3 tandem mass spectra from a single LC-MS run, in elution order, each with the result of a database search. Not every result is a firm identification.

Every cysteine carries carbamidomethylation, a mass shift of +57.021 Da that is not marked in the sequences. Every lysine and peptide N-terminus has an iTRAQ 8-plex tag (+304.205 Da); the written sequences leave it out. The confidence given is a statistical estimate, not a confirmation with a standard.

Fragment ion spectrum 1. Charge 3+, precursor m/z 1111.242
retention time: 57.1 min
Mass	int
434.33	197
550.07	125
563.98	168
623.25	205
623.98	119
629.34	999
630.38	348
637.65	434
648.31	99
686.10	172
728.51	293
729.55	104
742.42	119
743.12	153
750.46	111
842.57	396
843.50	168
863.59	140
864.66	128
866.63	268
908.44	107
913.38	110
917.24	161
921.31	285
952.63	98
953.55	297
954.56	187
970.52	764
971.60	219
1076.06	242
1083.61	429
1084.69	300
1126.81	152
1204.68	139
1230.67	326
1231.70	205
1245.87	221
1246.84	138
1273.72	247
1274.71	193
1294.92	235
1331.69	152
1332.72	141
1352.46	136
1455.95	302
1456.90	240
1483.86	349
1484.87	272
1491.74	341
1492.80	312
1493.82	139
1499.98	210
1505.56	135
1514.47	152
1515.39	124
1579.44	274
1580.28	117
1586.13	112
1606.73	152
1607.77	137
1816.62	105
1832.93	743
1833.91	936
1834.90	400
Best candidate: unknown

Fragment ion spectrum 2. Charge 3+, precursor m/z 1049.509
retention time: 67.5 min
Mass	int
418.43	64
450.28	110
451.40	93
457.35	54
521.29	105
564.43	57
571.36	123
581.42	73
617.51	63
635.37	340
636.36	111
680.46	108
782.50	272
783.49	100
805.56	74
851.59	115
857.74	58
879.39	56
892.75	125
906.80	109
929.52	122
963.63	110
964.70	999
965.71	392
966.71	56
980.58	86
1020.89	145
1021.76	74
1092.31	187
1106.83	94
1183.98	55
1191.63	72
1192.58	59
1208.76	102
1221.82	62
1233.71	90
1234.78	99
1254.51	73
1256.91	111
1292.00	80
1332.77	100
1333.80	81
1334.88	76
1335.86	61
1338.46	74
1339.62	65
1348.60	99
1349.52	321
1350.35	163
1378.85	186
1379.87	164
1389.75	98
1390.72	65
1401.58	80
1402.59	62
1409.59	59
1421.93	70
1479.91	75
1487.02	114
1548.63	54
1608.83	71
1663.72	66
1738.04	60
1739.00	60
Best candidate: LYVGNIPFGITEEAM[+31.9898]MDFFNAQM[+15.9949]R
Assignment confidence: tentative
Lower-ranked matches: LYVGNIPFGITEEAMM[+31.9898]DFFNAQM[+15.9949]R - tentative
Too few site-determining ions to place the modification firmly.
Assigned peaks (first sequence): y3 = 450.28, y4 = 521.29, y5 = 635.37, y6 = 782.50, y7 = 929.52, y10 = 1338.46, y11 = 1409.59, y18 2+ = 1092.31, b1 = 418.43, b2 = 581.42, b3 = 680.46, b5 = 851.59, b6 = 964.70, b8 = 1208.76, b10 = 1378.85, b11 = 1479.91, b12 = 1608.83, b13 = 1738.04, b19 2+ = 1256.91, b21 2+ = 1349.52, b23 2+ = 1487.02, y5 isotope = 636.36, y6 isotope = 783.49, b6 isotope = 965.71, y10 isotope = 1339.62, b10 isotope = 1379.87, b13 isotope = 1739.00

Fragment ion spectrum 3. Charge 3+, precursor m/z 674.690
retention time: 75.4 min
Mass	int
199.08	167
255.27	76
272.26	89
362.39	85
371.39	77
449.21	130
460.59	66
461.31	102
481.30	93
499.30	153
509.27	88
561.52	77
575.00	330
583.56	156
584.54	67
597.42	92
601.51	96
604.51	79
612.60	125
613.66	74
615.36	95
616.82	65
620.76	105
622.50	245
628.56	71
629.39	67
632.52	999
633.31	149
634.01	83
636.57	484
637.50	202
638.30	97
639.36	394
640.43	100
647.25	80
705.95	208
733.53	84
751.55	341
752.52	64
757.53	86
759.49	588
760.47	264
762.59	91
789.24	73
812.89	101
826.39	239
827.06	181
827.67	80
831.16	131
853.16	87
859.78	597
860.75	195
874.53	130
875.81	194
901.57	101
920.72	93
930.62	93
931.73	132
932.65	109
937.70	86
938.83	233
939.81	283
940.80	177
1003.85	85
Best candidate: no confident match

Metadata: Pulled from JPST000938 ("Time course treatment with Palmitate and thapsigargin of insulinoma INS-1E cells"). Biological source: Rattus rattus. Conditions of this sample: material: INS-1E insulinoma cells; strain: INS-1E. The protease used was trypsin. Fragmentation: CID; instrument: LTQ Orbitrap Velos. Expect fragment mass errors of up to 0.5 m/z.